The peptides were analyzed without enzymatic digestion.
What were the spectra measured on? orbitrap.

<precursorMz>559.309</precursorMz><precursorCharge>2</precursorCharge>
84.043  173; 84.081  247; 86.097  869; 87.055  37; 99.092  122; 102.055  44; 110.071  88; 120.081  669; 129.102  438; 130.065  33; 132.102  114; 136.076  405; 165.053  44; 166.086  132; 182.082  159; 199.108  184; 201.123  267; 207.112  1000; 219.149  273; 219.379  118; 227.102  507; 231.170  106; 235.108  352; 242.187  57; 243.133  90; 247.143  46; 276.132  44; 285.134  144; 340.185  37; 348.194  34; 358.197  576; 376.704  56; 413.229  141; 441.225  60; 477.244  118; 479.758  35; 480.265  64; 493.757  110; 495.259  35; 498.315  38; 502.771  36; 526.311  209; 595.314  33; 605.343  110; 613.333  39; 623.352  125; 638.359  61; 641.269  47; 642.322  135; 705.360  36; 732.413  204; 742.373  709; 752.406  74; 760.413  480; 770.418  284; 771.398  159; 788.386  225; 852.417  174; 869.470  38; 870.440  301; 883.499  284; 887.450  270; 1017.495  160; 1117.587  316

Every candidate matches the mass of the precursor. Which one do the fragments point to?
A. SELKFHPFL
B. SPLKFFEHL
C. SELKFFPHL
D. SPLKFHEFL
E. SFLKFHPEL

E, that is, SFLKFHPEL.

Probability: 90%
Fragment ions: 84.043 imm. E-H2O, 84.081 imm. K-NH3, 86.097 imm. L/I, 102.055 imm. E, 110.071 imm. H, 120.081 imm. F, 132.102 y1, 199.108 internal PE-CO, 207.112 a2, 227.102 internal PE, 235.108 b2, 242.187 internal LK, 243.133 y2-H2O, 285.134 internal FH, 340.185 y3-H2O, 348.194 b3, 358.197 y3, 376.704 y6-H2O++, 413.229 internal KFH, 477.244 y4-H2O, 493.757 b8++, 495.259 y4, 526.311 internal LKFH, 605.343 b5-H2O, 623.352 b5, 642.322 y5, 732.413 a6, 752.406 y6-H2O, 760.413 b6, 770.418 y6, 883.499 y7